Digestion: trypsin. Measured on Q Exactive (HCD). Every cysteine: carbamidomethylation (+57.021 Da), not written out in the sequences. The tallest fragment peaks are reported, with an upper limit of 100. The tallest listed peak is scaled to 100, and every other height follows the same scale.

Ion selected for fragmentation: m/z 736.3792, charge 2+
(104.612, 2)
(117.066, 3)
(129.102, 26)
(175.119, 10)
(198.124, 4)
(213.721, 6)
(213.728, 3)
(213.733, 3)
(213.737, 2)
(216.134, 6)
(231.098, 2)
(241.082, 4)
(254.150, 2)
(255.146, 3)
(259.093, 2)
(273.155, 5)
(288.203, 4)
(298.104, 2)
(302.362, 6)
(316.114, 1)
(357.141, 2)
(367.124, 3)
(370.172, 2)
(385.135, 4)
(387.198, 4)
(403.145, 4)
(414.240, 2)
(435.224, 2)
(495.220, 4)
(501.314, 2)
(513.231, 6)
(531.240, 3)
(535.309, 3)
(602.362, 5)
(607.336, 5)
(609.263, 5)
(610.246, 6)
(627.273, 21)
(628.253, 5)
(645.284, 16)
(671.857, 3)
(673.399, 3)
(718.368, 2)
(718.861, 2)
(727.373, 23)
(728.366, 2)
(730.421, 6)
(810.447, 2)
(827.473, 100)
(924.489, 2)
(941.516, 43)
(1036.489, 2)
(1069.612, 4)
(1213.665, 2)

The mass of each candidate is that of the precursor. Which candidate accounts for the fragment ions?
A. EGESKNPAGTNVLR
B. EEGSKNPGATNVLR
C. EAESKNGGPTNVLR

B, EEGSKNPGATNVLR. Series b and y, matched ions: 15 for A, 19 for B and 5 for C.

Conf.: 0.99
Marked peaks: y8 at 827.473, y9 at 941.516, prec-H2O^2 at 727.373, b6-H2O at 627.273, b6 at 645.284, y1 at 175.119, b5-H2O at 513.231, SK internal at 216.134, y7 at 730.421, y5 at 602.362, y12^2 at 607.336, GSK internal at 273.155, b6-NH3 at 628.253, y10 at 1069.612, b4 at 403.145, GSKN internal at 387.198, b4-H2O at 385.135, b2-H2O at 241.082, y2 at 288.203, SK-H2O internal at 198.124, y6 at 673.399, b5 at 531.240, y10^2 at 535.309, GSK-H2O internal at 255.146, y13^2 at 671.857, b2 at 259.093, y12 at 1213.665, y4 at 501.314, y8-NH3 at 810.447, b3-H2O at 298.104, a2 at 231.098, y9-NH3 at 924.489, y8^2 at 414.240, b3 at 316.114